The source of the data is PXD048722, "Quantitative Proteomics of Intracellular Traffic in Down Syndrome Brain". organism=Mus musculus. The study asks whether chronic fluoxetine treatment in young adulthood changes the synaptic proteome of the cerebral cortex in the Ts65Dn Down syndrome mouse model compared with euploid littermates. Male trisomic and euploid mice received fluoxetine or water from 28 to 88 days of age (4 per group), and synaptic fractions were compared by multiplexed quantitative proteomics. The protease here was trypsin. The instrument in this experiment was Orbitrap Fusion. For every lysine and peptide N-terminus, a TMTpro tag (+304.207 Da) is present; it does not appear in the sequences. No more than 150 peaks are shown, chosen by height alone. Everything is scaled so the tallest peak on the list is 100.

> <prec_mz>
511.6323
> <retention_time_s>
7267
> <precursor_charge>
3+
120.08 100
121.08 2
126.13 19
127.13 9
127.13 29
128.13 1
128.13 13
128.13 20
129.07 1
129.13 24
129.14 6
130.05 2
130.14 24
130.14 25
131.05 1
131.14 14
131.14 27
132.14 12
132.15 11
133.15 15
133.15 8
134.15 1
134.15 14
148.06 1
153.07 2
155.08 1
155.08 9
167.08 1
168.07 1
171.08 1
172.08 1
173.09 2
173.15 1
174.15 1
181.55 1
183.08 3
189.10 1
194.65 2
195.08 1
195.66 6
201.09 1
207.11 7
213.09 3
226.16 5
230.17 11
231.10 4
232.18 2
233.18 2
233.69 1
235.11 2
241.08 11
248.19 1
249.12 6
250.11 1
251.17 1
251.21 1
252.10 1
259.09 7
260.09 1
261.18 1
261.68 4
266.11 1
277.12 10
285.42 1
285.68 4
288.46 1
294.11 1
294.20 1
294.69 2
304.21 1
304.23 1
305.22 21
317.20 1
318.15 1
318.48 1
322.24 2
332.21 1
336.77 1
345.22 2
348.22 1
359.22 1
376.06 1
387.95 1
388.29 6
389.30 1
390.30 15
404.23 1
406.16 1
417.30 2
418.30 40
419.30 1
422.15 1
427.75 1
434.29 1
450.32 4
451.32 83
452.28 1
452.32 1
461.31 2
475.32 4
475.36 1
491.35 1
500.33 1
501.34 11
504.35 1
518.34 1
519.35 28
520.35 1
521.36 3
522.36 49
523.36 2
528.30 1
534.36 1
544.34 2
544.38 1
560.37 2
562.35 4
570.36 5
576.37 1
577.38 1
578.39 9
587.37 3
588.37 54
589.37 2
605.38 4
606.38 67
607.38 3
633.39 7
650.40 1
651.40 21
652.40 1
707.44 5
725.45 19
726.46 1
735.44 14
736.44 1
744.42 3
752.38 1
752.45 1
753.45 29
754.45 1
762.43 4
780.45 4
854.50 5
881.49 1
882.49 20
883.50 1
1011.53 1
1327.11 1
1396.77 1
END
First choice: ITSFEEAK - confident
Modified residues: only the fixed ones
Elemental formula: C57[13C]14H115N11[15N]4O21
Error: +0.5 ppm
Share of listed intensity explained: 87%
Cleavages seen: 7 of 7
Protein: Protein phosphatase 3 catalytic subunit alpha (Ppp3ca, P63328)
Precursor neutral mass: 1531.875 Da
Explained peaks:
imm. F: 120.08
y_1: 451.32
b_3: 606.38
b_3-H2O: 588.37
y_2: 522.36
b_1: 418.30
reporter ion: 127.13
b_4: 753.45
b_2: 519.35
reporter ion: 131.14
reporter ion: 130.14
reporter ion: 130.14
reporter ion: 129.13
y_3: 651.40
whole tag: 305.22
b_5: 882.49
reporter ion: 128.13
reporter ion: 126.13
a_4: 725.45
a_1: 390.30
reporter ion: 133.15
b_4-H2O: 735.44
reporter ion: 134.15
reporter ion: 131.14
reporter ion: 128.13
reporter ion: 132.14
b_2-H2O: 501.34
reporter ion: 132.15
EE-H2O internal: 241.08
FE internal: 277.12
a_3: 578.39
reporter ion: 127.13
reporter ion: 133.15
y_3-H2O: 633.39
SF-CO internal: 207.11
EE internal: 259.09
FE-CO internal: 249.12
reporter ion: 129.14
a_5: 854.50
y_1²⁺: 226.16
y_4: 780.45
y_2²⁺: 261.68
y_4-H2O: 762.43
EE-CO internal: 231.10
EA-H2O internal: 183.08
b_3 M+1: 607.38
EA-CO internal: 173.09
SF internal: 235.11
b_3-H2O M+1: 589.37
imm. F M+1: 121.08
y_2 M+1: 523.36
y_1 M+1: 452.32
b_6: 1011.53
b_4 M+1: 754.45
y_3 M+1: 652.40
b_1 M+1: 419.30
y_1-NH3: 434.29
reporter ion: 134.15
a_2: 491.35
a_4 M+1: 726.46
b_5 M+1: 883.50
b_2 M+1: 520.35
y_3-H2O²⁺: 317.20
b_4-H2O M+1: 736.44
FEE internal: 406.16
reporter ion: 128.13
EA internal: 201.09
y_2-H2O: 504.35